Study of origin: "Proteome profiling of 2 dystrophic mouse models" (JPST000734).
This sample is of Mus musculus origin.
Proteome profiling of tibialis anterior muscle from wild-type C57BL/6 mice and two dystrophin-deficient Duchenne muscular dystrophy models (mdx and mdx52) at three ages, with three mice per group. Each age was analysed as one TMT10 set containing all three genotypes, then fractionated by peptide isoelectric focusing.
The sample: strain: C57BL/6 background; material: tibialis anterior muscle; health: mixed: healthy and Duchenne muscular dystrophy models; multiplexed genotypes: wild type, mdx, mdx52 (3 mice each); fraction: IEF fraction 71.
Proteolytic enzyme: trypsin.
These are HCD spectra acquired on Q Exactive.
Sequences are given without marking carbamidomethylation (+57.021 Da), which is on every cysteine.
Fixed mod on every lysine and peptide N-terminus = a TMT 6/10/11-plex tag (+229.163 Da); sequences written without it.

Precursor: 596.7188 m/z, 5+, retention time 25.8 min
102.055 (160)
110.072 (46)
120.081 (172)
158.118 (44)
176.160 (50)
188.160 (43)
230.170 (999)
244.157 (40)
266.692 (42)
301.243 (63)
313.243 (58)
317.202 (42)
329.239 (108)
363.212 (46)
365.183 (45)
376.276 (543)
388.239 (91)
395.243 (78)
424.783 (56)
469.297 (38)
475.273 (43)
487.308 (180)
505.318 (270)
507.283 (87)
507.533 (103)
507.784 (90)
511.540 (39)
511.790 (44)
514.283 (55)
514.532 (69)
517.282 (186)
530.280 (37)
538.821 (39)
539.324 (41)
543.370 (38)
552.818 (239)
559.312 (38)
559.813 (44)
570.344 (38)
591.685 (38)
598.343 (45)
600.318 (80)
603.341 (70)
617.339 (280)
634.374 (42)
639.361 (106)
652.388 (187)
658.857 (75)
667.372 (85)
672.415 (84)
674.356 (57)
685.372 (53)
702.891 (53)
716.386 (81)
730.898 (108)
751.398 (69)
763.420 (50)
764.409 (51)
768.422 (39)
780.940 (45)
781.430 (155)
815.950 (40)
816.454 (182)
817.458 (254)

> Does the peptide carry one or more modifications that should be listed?
Yes, list oxidation on M8 and oxidation on M11.

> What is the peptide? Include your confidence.
SAETEKEM(ox)ANM(ox)KEEFEK
Estimated confidence: 90%

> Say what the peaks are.
imm. E = 102.06 | imm. F = 120.08 | intact tag = 230.17 | y2-H2O++ = 244.16 | b1 = 317.20 | y1 = 376.28 | b2 = 388.24 | y2-H2O = 487.31 | y2 = 505.32 | b3 = 517.28 | b6++ = 552.82 | b4-H2O = 600.32 | b7++ = 617.34 | y6++ = 634.37 | y3 = 652.39 | y4-H2O = 763.42 | y4-NH3 = 764.41 | y4 = 781.43